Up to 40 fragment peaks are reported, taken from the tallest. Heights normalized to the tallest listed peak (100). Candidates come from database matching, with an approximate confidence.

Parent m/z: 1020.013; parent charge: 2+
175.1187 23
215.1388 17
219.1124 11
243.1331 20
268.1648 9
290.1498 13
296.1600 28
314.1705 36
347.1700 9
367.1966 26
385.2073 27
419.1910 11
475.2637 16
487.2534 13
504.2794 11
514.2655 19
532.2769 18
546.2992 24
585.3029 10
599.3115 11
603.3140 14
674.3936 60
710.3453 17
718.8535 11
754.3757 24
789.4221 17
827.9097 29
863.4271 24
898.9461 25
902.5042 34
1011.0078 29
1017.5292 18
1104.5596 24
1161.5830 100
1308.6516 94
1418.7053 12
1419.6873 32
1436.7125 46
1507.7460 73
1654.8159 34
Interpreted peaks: 175.1187 -> y1 +R | 475.2637 -> y4 +TQA | 546.2992 -> y5 +A | 674.3936 -> y6 +K | 789.4221 -> y7 +D | 902.5042 -> y8 +L | 1017.5292 -> y9 +D | 1104.5596 -> y10 +S | 1161.5830 -> y11 +G | 1308.6516 -> y12 +F | 1436.7125 -> y13 +Q | 718.8535 -> y13^2 | 1507.7460 -> y14 +A | 754.3757 -> y14^2 | 1654.8159 -> y15 +F | 827.9097 -> y15^2 | 863.4271 -> y16^2 +A | 898.9461 -> y17^2 +A | 243.1331 -> b2 +EL | 314.1705 -> b3 +A | 385.2073 -> b4 +A | 532.2769 -> b5 +F | 603.3140 -> b6 +A | 1418.7053 -> y13-H2O | 1419.6873 -> y13-NH3 | 710.3453 -> y13-NH3^2 | 296.1600 -> b3-H2O | 367.1966 -> b4-H2O | 514.2655 -> b5-H2O | 585.3029 -> b6-H2O | 215.1388 -> a2 | 504.2794 -> a5 | 1011.0078 -> prec-H2O^2 | 219.1124 -> int(AF) | 290.1498 -> int(AAF) | 347.1700 -> int(FAQ)
Putative IDs:
1. ELAAFAQFGSDLDKATQAR, probability 99%
PTMs: none
Molecular formula: C89H139N25O30
Calculated mass: 2038.0120 Da
Explained intensity: 96%
Bond coverage: 15 of 18
Measured neutral mass: 2038.011 Da

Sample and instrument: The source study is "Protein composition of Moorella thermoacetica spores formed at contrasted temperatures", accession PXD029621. Sample species: Moorella thermoacetica ATCC 39073. Sample conditions: strain: ATCC 39073; material: spores; treatment: sporulation at 55 °C; medium: meat liver agar; extract: total spore protein extract. Proteins were digested with trypsin. Instrument = Exactive Plus; fragmentation = HCD.